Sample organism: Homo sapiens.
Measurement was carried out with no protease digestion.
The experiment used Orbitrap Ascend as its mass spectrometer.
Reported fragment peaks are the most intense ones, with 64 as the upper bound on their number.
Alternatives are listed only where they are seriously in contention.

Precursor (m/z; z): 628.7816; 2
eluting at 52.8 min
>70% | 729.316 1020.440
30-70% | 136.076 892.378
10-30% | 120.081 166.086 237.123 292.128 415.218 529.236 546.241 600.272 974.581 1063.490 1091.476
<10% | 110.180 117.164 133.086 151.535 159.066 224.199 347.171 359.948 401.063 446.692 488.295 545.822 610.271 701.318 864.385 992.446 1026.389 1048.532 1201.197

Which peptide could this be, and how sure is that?
RQEDAEYQAF
How sure: secure

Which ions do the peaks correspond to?
ion	m/z
imm F	120.081
imm Y	136.076
y1	166.086
y2	237.123
b5-NH3^2+	292.128
y3-H2O	347.171
b7^2+	446.692
b4	529.236
b9^2+	546.241
b5	600.272
a6	701.318
b6	729.316
a7	864.385
b7	892.378
a8	992.446
b8	1020.440
b9	1091.476

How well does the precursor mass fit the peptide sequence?
The expected m/z is 628.7807, making the error +1.4 ppm.